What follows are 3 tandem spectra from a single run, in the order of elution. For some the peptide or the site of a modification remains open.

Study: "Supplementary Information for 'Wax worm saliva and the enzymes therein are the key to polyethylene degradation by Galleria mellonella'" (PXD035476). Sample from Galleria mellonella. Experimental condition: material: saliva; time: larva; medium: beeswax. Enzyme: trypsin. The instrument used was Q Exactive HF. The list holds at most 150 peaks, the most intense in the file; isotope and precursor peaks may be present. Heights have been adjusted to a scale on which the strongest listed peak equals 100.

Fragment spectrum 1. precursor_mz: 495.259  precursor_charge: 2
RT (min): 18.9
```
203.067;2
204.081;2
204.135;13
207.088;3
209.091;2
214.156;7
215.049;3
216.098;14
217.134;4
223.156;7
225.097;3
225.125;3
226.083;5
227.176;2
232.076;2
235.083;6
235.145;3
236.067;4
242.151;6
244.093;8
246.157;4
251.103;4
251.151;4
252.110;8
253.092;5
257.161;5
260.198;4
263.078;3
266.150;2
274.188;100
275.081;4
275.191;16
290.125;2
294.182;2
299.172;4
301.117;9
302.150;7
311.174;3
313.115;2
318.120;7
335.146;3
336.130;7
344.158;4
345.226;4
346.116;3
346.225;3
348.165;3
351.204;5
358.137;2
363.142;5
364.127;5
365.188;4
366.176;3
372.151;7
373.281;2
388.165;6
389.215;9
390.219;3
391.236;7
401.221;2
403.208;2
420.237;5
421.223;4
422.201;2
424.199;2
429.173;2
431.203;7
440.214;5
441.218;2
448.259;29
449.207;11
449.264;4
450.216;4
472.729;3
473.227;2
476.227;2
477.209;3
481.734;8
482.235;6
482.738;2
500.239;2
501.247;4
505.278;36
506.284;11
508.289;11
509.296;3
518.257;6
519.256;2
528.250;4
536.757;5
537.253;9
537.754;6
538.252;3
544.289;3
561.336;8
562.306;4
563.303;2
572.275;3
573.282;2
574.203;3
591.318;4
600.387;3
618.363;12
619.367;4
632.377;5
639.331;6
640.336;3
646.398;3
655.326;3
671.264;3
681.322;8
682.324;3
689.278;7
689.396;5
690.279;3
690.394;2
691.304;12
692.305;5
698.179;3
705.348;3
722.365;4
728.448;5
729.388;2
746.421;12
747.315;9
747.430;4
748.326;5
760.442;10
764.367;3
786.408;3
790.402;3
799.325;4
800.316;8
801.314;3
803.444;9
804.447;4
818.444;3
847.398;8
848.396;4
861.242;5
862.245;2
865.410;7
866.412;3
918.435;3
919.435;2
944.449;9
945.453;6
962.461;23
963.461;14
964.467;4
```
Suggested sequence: unassigned

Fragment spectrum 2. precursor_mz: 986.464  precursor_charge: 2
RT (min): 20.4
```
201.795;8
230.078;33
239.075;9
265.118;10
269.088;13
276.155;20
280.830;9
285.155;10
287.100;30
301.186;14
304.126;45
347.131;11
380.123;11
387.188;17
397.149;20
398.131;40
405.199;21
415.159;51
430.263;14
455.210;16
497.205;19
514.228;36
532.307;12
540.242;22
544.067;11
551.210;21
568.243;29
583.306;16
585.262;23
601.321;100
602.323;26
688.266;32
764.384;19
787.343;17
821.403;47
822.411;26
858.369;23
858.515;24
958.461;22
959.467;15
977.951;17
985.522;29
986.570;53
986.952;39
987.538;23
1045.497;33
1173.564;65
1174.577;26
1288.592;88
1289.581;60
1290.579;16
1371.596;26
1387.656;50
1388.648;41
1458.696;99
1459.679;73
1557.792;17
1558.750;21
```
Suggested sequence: NN[Deamidated]GQVAVN[Deamidated]GASHGYPVEEK, very high
Theoretical neutral mass: 1970.8970 Da
From protein: Apolipophorin (Q68YP1)
Location: 1017-1035
Peak annotations: 276.155 (y2) | 405.199 (y3) | 601.321 (y5) | 764.384 (y6) | 821.403 (y7) | 958.461 (y8) | 1045.497 (y9) | 1173.564 (y11) | 1288.592 (y12) | 1387.656 (y13) | 1458.696 (y14) | 230.078 (b2) | 287.100 (b3) | 415.159 (b4) | 514.228 (b5) | 585.262 (b6) | 1371.596 (b14) | 387.188 (y3-H2O) | 583.306 (y5-H2O) | 269.088 (b3-H2O) | 397.149 (b4-H2O) | 398.131 (b4-NH3) | 497.205 (b5-NH3) | 568.243 (b6-NH3) | 977.951 (parent-NH3++) | 285.155 (internal GQV) | 602.323 (y5 isotope) | 822.411 (y7 isotope) | 959.467 (y8 isotope) | 1174.577 (y11 isotope) | 1388.648 (y13 isotope)

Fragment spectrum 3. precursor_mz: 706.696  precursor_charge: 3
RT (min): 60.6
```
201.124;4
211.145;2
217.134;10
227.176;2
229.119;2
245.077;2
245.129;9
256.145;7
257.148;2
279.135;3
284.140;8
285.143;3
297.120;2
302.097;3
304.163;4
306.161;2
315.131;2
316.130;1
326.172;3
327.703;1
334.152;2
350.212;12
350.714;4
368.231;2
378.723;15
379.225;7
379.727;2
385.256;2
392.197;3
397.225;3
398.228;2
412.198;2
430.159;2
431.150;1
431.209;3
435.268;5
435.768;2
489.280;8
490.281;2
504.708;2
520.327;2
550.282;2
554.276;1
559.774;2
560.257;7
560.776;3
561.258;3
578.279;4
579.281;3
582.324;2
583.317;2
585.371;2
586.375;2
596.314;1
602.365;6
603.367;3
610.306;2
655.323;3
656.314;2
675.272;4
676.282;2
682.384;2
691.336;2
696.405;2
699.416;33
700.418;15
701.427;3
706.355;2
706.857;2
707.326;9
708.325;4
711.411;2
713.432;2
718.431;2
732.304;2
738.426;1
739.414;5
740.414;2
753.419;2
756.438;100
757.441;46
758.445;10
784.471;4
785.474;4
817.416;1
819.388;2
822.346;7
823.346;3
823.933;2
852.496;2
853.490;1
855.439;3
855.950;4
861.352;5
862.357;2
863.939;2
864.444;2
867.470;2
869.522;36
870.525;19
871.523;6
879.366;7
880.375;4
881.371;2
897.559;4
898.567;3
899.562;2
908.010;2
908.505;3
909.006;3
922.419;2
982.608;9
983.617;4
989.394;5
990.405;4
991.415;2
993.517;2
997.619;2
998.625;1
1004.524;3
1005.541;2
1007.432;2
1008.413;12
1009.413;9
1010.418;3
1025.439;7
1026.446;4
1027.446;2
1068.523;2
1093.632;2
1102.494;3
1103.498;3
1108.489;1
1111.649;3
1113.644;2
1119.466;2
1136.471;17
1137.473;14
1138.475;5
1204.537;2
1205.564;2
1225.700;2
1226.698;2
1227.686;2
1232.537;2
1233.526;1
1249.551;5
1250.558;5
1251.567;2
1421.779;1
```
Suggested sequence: none found